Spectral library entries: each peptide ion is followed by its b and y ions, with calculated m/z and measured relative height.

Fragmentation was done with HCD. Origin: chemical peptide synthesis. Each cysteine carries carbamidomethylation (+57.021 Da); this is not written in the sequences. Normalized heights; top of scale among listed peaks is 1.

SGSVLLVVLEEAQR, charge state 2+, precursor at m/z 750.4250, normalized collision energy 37
	943.521 (1.000) y8
	844.452 (0.961) y7
	1056.605 (0.702) y9
	745.384 (0.541) y6
	632.300 (0.375) y5
	1169.689 (0.345) y10
	503.257 (0.325) y4
	232.093 (0.295) b3
	374.215 (0.281) y3
	175.119 (0.257) y1
	444.245 (0.246) b5
	331.161 (0.242) b4
	557.329 (0.112) b6
	145.061 (0.070) b2
	656.398 (0.054) b7
	1268.757 (0.020) y11
	755.466 (0.011) b8

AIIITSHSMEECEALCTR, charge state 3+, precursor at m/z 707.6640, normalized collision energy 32
	185.128 (1.000) b2
	620.318 (0.883) y5
	436.197 (0.765) y3
	549.281 (0.540) y4
	175.119 (0.493) y1
	298.213 (0.461) b3
	749.361 (0.451) y6
	912.390 (0.434) y15 2+
	909.392 (0.423) y7
	968.932 (0.395) y16 2+
	855.848 (0.330) y14 2+
	1038.434 (0.315) y8
	1385.549 (0.166) y11
	1083.550 (0.149) b10
	761.808 (0.139) y12 2+
	1212.593 (0.111) b11

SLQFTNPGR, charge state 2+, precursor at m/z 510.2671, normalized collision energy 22
	691.341 (1.000) b6
	691.352 (1.000) y6
	410.209 (0.887) y7 2+
	329.182 (0.591) b3
	329.193 (0.591) y3
	201.123 (0.561) b2
	819.411 (0.523) y7
	544.284 (0.474) y5
	443.236 (0.226) y4
	476.250 (0.107) b4
	577.298 (0.051) b5
	466.751 (0.048) y8 2+
	175.119 (0.040) y1
	272.646 (0.015) y5 2+
	232.140 (0.015) y2
	845.415 (0.011) b8

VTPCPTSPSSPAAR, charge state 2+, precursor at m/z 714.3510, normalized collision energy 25
	614.293 (1.000) y12 2+
	970.495 (0.199) y10
	664.817 (0.051) y13 2+
	685.363 (0.048) y7
	1227.579 (0.038) y12
	485.751 (0.035) y10 2+
	565.767 (0.027) y11 2+
	201.123 (0.023) b2
	458.207 (0.018) b4
	772.395 (0.016) y8
	1130.526 (0.009) y11
	873.442 (0.007) y9
	743.339 (0.006) b7
	414.246 (0.005) y4
	656.307 (0.004) b6
	175.119 (0.002) y1
	501.278 (0.002) y5
	588.310 (0.001) y6
	555.260 (0.001) b5
	1014.456 (0.001) b10
	246.156 (0.001) y2
	298.176 (0.001) b3
	1253.583 (0.001) b13
	343.185 (0.001) y7 2+
	386.701 (0.001) y8 2+
	927.424 (0.001) b9
	317.193 (0.001) y3

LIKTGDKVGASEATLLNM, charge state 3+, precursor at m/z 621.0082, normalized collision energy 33
	686.378 (1.000) b14 2+
	264.101 (0.981) y2
	150.058 (0.857) y1
	742.920 (0.477) b15 2+
	227.175 (0.463) b2
	635.854 (0.366) b13 2+
	377.185 (0.135) y3
	628.366 (0.133) b6
	1371.748 (0.133) b14
	983.588 (0.124) b10
	456.318 (0.104) b4
	799.462 (0.103) b16 2+
	756.461 (0.101) b7
	855.530 (0.097) b8
	355.270 (0.071) b3
	1270.700 (0.060) b13

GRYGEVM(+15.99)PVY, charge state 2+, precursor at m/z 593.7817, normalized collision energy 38
	662.326 (1.000) b6
	809.361 (0.845) b7
	563.257 (0.630) b5
	182.081 (0.266) y1
	810.370 (0.244) y7
	378.202 (0.131) y3
	405.184 (0.087) b7 2+
	281.150 (0.074) y2
	331.666 (0.071) b6 2+
	214.130 (0.049) b2
	434.215 (0.042) b4
	1005.482 (0.023) b9
	453.711 (0.017) b8 2+
	906.414 (0.014) b8
	377.193 (0.014) b3

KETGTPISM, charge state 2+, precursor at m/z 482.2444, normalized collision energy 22
	727.398 (1.000) b7
	237.090 (0.958) y2
	150.058 (0.440) y1
	814.430 (0.395) b8
	517.262 (0.247) b5
	447.227 (0.207) y4
	407.719 (0.174) b8 2+
	614.314 (0.051) b6
	307.661 (0.049) b6 2+
	364.203 (0.042) b7 2+
	359.193 (0.031) b3
	706.344 (0.028) y7